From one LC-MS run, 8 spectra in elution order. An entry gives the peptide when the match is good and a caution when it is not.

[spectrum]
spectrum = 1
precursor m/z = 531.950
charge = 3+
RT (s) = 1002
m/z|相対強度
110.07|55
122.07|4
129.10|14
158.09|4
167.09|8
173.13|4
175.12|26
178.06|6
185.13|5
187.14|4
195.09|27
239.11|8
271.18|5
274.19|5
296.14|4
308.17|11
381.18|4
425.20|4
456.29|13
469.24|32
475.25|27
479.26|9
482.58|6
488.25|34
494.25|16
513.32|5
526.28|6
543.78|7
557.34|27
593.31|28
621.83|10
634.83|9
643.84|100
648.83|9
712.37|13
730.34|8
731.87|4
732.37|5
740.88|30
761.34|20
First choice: unassigned

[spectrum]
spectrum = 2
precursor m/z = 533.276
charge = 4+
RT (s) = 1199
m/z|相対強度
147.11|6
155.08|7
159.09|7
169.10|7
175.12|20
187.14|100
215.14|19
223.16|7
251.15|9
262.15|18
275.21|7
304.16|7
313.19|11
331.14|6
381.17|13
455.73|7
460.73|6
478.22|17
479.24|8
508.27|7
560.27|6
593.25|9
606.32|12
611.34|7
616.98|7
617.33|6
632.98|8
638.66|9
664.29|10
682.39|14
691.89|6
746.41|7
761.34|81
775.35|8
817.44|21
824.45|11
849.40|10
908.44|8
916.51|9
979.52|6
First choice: VVNVGDVVEVMVLDIDEER with an M+1 precursor
Confidence: weak
Fragment ions: 175.12 y1; 304.16 y2; 313.19 b3; 560.27 y9²⁺

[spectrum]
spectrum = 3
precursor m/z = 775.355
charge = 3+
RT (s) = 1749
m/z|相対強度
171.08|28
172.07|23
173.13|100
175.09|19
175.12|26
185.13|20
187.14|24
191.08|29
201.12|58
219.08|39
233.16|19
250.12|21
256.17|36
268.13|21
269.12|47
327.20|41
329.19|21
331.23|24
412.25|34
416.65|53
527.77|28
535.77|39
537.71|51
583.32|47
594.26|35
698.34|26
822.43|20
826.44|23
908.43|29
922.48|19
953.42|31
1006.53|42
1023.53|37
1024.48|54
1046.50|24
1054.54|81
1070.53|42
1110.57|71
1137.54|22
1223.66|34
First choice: VRQEEHIELIASENYTSPR and an iron(III) ion in place of three protons (+52.911 Da), position not fixed by the fragments
Confidence: weak
Fragment ions: 175.12 y1; 416.65 b6²⁺; 537.71 b8²⁺; 594.26 b9²⁺; 953.42 y8; 1024.48 y9; 1137.54 y10

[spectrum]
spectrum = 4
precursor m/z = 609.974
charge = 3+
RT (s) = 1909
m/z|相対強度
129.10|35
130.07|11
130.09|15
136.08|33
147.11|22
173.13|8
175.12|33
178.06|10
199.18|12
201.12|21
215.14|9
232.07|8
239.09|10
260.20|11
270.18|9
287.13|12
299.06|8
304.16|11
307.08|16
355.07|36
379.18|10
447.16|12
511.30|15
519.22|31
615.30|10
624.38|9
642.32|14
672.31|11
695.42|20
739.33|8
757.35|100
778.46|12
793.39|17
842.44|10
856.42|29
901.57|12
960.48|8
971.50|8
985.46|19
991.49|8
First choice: RPVSSDDVEM(ox)ALNHIK with an M+1 precursor
Confidence: very strong
Order not fixed by the main ion series: R1-D6, N13-H14
Fragment ions: 129.10 y1-H2O; 130.09 y1-NH3; 147.11 y1; 260.20 y2; 379.18 b7²⁺; 511.30 y4; 624.38 y5; 642.32 b6; 695.42 y6; 739.33 b7-H2O; 757.35 b7; 778.46 y7-CH4SO; 842.44 y7; 856.42 b8; 971.50 y8; 985.46 b9

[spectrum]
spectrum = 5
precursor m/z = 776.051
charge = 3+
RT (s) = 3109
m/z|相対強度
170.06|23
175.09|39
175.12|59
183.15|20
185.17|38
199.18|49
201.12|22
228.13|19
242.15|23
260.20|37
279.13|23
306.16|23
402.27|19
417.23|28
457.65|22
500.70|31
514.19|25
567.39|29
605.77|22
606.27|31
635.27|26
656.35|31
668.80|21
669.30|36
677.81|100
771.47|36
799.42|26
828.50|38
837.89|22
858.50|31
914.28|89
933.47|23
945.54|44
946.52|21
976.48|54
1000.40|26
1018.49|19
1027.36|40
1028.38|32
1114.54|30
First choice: RLM(ox)EEEGILAGISSGAAVAAALK with an iron(III) ion in place of three protons (+52.911 Da); the site is not settled
Confidence: weak
Fragment ions: 242.15 int(LAG); 260.20 y2; 402.27 y4; 417.23 b3; 457.65 b7²⁺; 514.19 b8²⁺; 771.47 y9; 858.50 y10; 914.28 b7; 945.54 y11; 1027.36 b8

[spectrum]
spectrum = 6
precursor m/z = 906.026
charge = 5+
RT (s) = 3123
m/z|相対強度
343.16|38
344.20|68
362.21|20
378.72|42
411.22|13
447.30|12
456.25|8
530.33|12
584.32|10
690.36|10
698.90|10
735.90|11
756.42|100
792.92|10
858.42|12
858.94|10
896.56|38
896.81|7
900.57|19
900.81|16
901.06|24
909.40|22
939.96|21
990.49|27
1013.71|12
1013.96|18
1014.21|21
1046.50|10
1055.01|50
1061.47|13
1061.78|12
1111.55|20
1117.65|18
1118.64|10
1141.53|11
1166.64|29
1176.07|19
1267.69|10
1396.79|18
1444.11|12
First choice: FTLLPTC(cam)C(cam)LGNC(cam)DKGPNMMIDEDTHSHLTPEAIPELLER with an M+1 precursor
Confidence: weak
Fragment ions: 344.20 b3-H2O; 362.21 b3; 378.72 y6²⁺; 411.22 int(PEAI); 530.33 y4; 756.42 y6; 909.40 b16-NH3²⁺; 1166.64 y10; 1267.69 y11

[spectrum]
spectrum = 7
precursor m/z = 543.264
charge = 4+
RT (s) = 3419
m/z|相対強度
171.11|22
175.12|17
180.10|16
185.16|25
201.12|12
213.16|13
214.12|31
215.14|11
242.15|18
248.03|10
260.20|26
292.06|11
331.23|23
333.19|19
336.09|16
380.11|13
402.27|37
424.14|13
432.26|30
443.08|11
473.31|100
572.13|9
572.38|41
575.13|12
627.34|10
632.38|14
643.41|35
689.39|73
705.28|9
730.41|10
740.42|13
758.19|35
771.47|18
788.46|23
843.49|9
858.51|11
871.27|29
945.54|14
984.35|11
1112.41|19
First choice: LM(ox)EEEGILAGISSGAAVAAALK, carrying an iron(III) ion in place of three protons (+52.911 Da) at an undetermined site
Confidence: strong
Fragment ions: 171.11 int(GI); 201.12 int(IS); 214.12 int(AAA); 242.15 int(LAG); 260.20 y2; 331.23 y3; 402.27 y4; 443.08 b3; 473.31 y5; 572.13 b4; 572.38 y6; 643.41 y7; 758.19 b6; 771.47 y9; 858.51 y10; 871.27 b7; 945.54 y11; 984.35 b8; 1112.41 b10

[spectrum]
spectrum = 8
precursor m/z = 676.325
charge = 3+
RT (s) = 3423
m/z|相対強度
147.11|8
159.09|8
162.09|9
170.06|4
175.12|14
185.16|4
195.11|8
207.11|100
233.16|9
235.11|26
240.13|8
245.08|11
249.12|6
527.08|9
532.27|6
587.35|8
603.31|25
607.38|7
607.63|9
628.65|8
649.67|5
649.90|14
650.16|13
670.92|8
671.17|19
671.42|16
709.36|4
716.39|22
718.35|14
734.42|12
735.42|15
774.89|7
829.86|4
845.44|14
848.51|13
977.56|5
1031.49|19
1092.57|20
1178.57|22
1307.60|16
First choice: SFEDIKEFGEEIARLQ(deam)D
Confidence: strong
Order not fixed by the main ion series: S1-F2, E3-D4, G9-E10, R14-D17
Fragment ions: 207.11 a2; 235.11 b2; 245.08 y2-H2O; 532.27 y4; 603.31 y5; 709.36 y12-H2O²⁺; 716.39 y6; 718.35 y12²⁺; 774.89 y13²⁺; 845.44 y7; 1031.49 y9; 1178.57 y10; 1307.60 y11

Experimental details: Digestion was done with trypsin. Fragmentation was carried out by HCD.